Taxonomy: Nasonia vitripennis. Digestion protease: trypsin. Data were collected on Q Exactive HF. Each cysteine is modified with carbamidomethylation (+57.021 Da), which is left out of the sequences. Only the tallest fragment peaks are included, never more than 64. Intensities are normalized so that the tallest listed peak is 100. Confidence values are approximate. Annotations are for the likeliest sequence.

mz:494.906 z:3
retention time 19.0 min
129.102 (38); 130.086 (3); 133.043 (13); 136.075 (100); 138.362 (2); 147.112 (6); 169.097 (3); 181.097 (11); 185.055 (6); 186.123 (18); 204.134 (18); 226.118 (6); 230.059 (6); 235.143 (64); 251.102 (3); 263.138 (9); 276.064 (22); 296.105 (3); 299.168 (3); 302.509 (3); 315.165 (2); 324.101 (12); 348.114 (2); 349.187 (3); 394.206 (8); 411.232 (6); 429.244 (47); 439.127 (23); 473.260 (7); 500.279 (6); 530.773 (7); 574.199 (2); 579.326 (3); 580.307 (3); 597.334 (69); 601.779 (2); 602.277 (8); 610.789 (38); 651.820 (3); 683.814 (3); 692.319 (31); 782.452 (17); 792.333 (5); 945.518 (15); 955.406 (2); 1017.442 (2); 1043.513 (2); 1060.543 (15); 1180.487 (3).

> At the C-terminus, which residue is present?
K = lysine.

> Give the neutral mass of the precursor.
With 1.00728 as the proton mass, (m/z − 1.00728) × 3 = 1481.696 Da.

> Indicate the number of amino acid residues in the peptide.
Peptide length = 13 residues.

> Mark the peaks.
147.112 -> y1 +K, 204.134 -> y2 +G, 429.244 -> y4 +PQ, 500.279 -> y5 +A, 597.334 -> y6 +P, 299.168 -> y6(2+), 782.452 -> y8 +GK, 945.518 -> y9 +Y, 473.260 -> y9(2+), 1060.543 -> y10 +D, 530.773 -> y10(2+), 610.789 -> y11(2+) +C, 692.319 -> y12(2+) +Y, 263.138 -> b2 +VY, 129.102 -> y1-H2O, 130.086 -> y1-NH3, 186.123 -> y2-H2O, 315.165 -> y3-NH3, 411.232 -> y4-H2O, 580.307 -> y6-NH3, 1043.513 -> y10-NH3, 601.779 -> y11-H2O(2+), 602.277 -> y11-NH3(2+), 235.143 -> a2, 169.097 -> int(PA), 226.118 -> int(PQ), 276.064 -> int(CD), 296.105 -> int(YC-CO), 324.101 -> int(YC), 349.187 -> int(YGK), 394.206 -> int(PAPQ), 439.127 -> int(YCD), 133.043 -> Imm-C(cam), 136.075 -> Imm-Y

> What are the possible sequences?
VYCDYGKPAPQGK
Confidence in the match: 0.99